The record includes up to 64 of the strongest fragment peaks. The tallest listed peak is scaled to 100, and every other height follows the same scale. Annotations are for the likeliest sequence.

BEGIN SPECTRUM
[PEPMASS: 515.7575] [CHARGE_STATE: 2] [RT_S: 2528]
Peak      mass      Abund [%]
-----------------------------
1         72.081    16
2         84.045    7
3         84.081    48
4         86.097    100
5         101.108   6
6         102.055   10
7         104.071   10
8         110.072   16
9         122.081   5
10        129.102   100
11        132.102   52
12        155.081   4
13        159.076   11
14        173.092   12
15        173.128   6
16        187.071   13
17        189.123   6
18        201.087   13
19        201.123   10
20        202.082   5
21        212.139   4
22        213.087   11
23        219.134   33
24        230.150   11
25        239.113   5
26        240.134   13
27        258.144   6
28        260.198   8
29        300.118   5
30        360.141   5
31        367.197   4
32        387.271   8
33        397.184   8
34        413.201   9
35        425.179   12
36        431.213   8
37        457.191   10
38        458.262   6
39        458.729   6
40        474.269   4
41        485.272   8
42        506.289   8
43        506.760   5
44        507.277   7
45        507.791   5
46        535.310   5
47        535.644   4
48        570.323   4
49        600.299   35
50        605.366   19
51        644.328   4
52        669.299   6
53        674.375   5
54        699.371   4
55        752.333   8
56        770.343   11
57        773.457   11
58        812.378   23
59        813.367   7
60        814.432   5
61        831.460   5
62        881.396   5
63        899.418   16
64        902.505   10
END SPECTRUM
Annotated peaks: {"y1": 132.102, "y2": 219.134, "y4": 431.213, "b2": 258.144, "b4": 485.272, "b5": 600.299, "b7": 812.378, "b8": 899.418, "y2-H2O": 201.123, "y4-H2O": 413.201, "b2-H2O": 240.134, "b8-H2O": 881.396, "a1": 101.108, "a2": 230.150, "internal-DP": 213.087, "internal-PDS": 300.118, "imm V": 72.081, "imm E-H2O": 84.045, "imm K-NH3": 84.081, "imm L/I": 86.097, "imm E": 102.055}
Rank 1: KEQVDPDSL
Probability: 99%
Alternative assignments: none found
Modified residues: none
Formula: C43H71N11O18
Calculated monoisotopic mass: 1029.4979 Da
Share of listed intensity explained: 51%
Cleavages seen: 5 of 8
Taxon: Homo sapiens
Observed mass: 1029.500 Da
Stretches of unproven order: K1-E2, Q3-V4, P6-D7
Another precursor seems to contribute: GETHPFTKL (2+), giving b2 187.071, y2 260.198, b4 425.179, y5 605.366, b6 669.299, b7 770.343

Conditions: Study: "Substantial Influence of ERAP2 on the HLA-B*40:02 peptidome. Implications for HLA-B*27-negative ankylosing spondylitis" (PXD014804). The analysed material came from Homo sapiens. Sample details: strain: HMy2.C1R transfected with HLA-B*40:02; material: B lymphoblastoid cells; extract: HLA class I-bound peptides (W6/32 immunoaffinity, acid elution). Enzyme field: none; sample not digested. Setup: Q Exactive, HCD.